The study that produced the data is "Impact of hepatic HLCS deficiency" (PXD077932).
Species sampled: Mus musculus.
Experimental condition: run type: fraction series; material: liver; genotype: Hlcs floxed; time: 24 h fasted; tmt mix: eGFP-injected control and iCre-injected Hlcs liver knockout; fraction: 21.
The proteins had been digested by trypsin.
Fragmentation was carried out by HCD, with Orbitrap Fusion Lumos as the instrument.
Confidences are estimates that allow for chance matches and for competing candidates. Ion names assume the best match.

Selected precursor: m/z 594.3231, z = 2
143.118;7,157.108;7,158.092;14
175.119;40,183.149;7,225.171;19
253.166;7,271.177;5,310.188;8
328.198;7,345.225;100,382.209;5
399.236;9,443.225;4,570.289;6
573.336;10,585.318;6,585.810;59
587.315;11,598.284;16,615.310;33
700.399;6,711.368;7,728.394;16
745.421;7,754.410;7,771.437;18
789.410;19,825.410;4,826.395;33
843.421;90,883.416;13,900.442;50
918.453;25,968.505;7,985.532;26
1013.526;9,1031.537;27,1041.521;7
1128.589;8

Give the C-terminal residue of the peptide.
Arginine (R).

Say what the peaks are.
175.119 y1, 345.225 y3, 573.336 y5, 789.410 y7, 918.453 y8, 1031.537 y9, 399.236 b3, 615.310 b5, 728.394 b6, 843.421 b7, 900.442 b8, 1013.526 b9, 157.108 y1-H2O, 158.092 y1-NH3, 271.177 y2-NH3, 328.198 y3-NH3, 443.225 y4-NH3, 253.166 b2-NH3, 382.209 b3-NH3, 598.284 b5-NH3, 711.368 b6-NH3, 825.410 b7-H2O, 826.395 b7-NH3, 883.416 b8-NH3, 587.315 a5, 700.399 a6, 985.532 a9, 585.318 parent-H2O(2+), 585.810 parent-NH3(2+)

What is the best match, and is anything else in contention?
RLESELDGLR (0.99)